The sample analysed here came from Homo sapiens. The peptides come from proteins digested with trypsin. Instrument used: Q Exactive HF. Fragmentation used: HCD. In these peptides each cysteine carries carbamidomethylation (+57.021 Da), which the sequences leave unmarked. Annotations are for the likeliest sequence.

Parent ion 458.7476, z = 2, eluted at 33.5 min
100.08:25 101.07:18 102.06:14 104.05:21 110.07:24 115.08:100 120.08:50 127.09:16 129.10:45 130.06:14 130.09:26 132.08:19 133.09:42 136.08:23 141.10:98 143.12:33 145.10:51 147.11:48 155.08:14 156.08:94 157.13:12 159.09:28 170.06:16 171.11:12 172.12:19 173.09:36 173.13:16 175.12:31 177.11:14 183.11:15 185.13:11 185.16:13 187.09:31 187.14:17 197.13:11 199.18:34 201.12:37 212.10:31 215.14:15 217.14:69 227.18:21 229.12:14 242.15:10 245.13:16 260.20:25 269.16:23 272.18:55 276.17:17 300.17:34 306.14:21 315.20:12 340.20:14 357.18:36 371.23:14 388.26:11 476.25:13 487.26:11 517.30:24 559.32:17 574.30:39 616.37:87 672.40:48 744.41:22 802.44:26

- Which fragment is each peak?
    156.08 y1
  269.16 y2
  340.20 y3
  487.26 y4
  574.30 y5
  744.41 y7
  173.09 b2
  155.08 b2-H2O
  212.10 b3-H2O
  145.10 a2
  306.14 SFA internal
  110.07 immonium H
  120.08 immonium F

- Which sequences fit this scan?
  - ATGISFAIH (confidence 0.99)

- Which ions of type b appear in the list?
  b2.